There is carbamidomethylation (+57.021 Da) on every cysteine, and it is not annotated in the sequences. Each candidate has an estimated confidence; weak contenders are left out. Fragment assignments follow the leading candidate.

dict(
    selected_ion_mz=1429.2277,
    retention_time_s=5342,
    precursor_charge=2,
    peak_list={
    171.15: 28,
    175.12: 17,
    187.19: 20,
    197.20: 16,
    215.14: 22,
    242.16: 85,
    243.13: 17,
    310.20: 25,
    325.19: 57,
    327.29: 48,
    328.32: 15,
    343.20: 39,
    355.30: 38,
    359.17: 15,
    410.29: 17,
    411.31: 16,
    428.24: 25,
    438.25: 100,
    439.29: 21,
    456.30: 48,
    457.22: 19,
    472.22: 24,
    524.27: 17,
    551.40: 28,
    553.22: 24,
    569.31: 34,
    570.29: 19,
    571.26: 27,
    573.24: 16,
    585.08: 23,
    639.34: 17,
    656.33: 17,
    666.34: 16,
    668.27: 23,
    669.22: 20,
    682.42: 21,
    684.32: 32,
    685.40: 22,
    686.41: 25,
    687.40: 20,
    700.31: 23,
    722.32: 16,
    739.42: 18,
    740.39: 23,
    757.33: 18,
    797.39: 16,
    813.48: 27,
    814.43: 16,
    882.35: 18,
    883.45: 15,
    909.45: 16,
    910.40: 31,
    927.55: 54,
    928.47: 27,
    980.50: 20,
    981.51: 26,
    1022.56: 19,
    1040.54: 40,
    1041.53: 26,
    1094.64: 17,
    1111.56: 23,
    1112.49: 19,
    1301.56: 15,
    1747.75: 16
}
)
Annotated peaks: b2 171.15; y2 175.12; b3 242.16; a4 327.29; b4 355.30; y5-H2O or a5 428.24; b5-H2O 438.25; b5-H2O iso1 439.29; b5 456.30; b5 iso1 457.22; b6-H2O 551.40; b6 569.31; a7 656.33; b7-H2O 666.34; b7 684.32; y7-H2O 686.41; y14++ 797.39; b8 813.48; b8 iso1 814.43; b9-H2O 909.45; b9-NH3 910.40; b9 927.55; b9 iso1 928.47; b10-H2O 1022.56; b10 1040.54; b10 iso1 1041.53; b11-NH3 1094.64; b11 1111.56; b11 iso1 1112.49
Likeliest peptide: IGAITLDENLAPGEYRPLTEEEIASVG
Reliability: fairly confident
Chemical formula: C125H201N31O45
Intensity explained: 55%
Bond coverage: 12 of 26
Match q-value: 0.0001
Observed mass: 2856.441 Da
Order not shown by the fragments: I1-G2, P12-G13, E14-S25, V26-G27

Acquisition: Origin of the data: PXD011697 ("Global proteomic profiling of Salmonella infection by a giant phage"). The sample comes from Salmonella phage SPN3US. Sample details: material: cells; medium: M9CA medium with glucose. Digestion enzyme: trypsin. For these measurements the instrument was Orbitrap Fusion Lumos. Fragment masses are of low resolution, good to about 0.5 m/z.